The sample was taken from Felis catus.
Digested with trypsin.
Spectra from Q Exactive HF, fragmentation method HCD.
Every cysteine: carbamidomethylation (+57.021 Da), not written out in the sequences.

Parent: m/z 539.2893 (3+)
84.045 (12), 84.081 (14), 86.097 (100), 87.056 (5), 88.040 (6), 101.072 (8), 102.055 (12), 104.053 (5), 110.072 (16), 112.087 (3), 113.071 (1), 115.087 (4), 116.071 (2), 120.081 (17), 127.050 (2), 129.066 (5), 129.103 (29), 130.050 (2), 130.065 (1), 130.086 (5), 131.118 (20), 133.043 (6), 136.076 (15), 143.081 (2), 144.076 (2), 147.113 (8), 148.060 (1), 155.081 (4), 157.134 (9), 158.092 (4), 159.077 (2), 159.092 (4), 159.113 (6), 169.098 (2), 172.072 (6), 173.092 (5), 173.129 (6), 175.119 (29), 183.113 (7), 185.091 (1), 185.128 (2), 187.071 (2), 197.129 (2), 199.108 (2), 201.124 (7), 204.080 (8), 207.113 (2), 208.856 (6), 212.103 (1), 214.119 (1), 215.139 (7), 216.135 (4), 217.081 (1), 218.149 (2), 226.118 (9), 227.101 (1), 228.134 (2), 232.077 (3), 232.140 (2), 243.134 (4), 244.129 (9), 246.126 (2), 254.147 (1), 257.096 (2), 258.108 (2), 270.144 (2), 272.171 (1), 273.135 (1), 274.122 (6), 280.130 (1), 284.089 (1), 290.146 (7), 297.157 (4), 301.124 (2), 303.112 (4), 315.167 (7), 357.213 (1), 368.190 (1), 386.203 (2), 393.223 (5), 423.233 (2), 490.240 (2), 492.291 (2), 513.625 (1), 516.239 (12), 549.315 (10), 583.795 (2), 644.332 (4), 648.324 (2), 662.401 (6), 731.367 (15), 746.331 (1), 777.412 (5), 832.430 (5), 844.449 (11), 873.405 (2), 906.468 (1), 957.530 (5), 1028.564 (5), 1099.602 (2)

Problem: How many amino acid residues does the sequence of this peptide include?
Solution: Length: 15 residues.

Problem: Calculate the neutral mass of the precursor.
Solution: The calculation (m/z − 1.00728) × 3 returns 1614.846 Da.

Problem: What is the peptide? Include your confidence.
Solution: LCAATAAILSKPEDR
Confidence: firm, 99%

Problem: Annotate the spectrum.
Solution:
immonium E-H2O 84.05
immonium K-NH3 84.08
immonium L/I 86.10
immonium D 88.04
immonium E 102.06
immonium R-NH3 112.09
immonium C(cam) 133.04
y1-NH3+ 158.09
y1+ 175.12
internal AAT-H2O 226.12
internal AAT 244.13
a2+ 246.13
b2+ 274.12
y2+ 290.15
internal CAA 303.11
internal AATA 315.17
internal TAAI 357.21
y4+ 516.24
y5+ 644.33
y6+ 731.37
y7+ 844.45
y8+ 957.53
y9+ 1028.56
y10+ 1099.60

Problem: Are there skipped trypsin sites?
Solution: It has none.

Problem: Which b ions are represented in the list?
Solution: b2.